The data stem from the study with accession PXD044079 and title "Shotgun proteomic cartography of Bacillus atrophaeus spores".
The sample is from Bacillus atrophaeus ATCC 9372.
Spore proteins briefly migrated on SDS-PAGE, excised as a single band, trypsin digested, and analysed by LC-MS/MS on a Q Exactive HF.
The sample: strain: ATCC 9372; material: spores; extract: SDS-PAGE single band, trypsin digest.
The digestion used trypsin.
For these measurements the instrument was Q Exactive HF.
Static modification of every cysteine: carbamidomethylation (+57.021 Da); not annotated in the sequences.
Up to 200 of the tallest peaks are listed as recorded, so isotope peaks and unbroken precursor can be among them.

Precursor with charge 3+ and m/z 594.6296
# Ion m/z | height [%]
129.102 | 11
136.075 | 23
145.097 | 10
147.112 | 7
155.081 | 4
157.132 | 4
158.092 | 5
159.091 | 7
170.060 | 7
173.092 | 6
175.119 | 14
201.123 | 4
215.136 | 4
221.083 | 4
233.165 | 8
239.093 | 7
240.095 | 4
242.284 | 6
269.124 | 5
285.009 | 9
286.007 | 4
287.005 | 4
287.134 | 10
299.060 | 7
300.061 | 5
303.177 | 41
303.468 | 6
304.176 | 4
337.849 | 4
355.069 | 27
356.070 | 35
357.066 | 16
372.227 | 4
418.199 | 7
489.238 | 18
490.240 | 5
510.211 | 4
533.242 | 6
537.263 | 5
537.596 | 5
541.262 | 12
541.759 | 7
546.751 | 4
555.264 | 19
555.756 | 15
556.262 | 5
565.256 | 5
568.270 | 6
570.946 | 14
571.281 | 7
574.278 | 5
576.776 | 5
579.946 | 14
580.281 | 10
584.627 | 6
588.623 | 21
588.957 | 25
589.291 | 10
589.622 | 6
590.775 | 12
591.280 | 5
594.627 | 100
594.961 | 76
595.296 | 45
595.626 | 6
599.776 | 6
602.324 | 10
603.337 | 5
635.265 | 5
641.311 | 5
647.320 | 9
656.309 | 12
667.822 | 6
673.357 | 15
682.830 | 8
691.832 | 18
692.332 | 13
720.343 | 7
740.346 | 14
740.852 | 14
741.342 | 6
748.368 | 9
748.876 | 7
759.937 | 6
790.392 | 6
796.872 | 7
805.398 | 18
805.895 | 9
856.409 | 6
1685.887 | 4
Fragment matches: 175.119 (y1); 303.177 (y3); 418.199 (y4); 489.238 (y5); 602.324 (y6); 673.357 (y7); 599.776 (y12^2+); 656.309 (y13^2+); 691.832 (y14^2+); 748.368 (y15^2+); 805.398 (y16^2+); 537.263 (y16^3+); 570.946 (y17^3+); 173.092 (b2); 287.134 (b3); 158.092 (y1-NH3); 590.775 (y12-H2O^2+); 647.320 (y13-H2O^2+); 682.830 (y14-H2O^2+); 796.872 (y16-NH3^2+); 155.081 (b2-H2O); 269.124 (b3-H2O); 145.097 (a2); 588.623 (prec-H2O^3+); 588.957 (prec-NH3^3+); 594.627 (prec^3+); 201.123 (SI internal); 490.240 (y5 13C); 537.596 (y16^3+ 13C); 571.281 (y17^3+ 13C); 589.291 (prec-NH3^3+ 13C); 589.622 (prec-NH3^3+ 13C2); 591.280 (y12-H2O^2+ 13C); 594.961 (prec^3+ 13C); 595.296 (prec^3+ 13C2); 595.626 (prec^3+ 13C3); 692.332 (y14^2+ 13C); 748.876 (y15^2+ 13C); 805.895 (y16^2+ 13C)
Likeliest peptide: ATNLAIASISEAIADAGR with a calcium ion in place of two protons (+37.947 Da) (unlocalised)
ID confidence: 90%
Protein: Beta-ketoacyl synthase (BATR1942_00930, A0ABM9SYB9) | Observed mass: 1780.867 Da